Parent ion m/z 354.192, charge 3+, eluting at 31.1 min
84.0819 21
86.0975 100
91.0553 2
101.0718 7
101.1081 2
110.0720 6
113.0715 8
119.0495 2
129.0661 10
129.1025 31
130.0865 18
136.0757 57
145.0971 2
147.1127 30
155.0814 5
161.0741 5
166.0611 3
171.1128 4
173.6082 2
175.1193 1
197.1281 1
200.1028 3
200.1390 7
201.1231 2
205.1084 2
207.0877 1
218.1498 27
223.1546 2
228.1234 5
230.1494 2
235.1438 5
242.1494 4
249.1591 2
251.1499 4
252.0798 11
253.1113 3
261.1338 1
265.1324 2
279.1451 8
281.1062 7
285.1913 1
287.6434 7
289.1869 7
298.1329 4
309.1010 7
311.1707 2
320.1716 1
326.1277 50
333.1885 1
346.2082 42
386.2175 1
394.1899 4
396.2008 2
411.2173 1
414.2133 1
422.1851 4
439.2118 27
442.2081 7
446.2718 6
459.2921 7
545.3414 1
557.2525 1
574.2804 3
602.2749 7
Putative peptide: MH[+57.0215]LYLGAAK (prob. 0.45); else [+57.0215]-MHLYLGAAK (prob. 0.30)
Neutral mass: 1059.554 Da
Peaks accounted for for the leading candidate:
Imm-K-NH3: 84.0819
Imm-L/I: 86.0975
int. GA-CO: 101.0718
Imm-K: 101.1081
Imm-H: 110.0720
int. GA: 129.0661
y(1)-H2O: 129.1025
y(1)-NH3: 130.0865
Imm-Y: 136.0757
y(3) 2+: 145.0971
y(1): 147.1127
int. LG: 171.1128
y(4) 2+: 173.6082
int. GAA: 200.1028
y(2)-H2O: 200.1390
y(2)-NH3: 201.1231
y(2): 218.1498
y(5) 2+: 230.1494
int. LGA: 242.1494
y(3): 289.1869
a(2): 298.1329
b(2): 326.1277
y(4): 346.2082
a(3): 411.2173
b(3): 439.2118
y(5): 459.2921
a(4): 574.2804
b(4): 602.2749

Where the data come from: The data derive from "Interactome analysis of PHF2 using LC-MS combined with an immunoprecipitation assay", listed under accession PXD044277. Species of origin: Homo sapiens. Experimental condition: strain: HepG2; material: cells; genotype: overexpression of Flag/SBP-tagged PHF2; extract: streptavidin affinity pull-down; treatment: bait: Flag/SBP-PHF2. Enzymatic digestion was performed using trypsin. Instrument used: Q Exactive. Fragmentation used: HCD.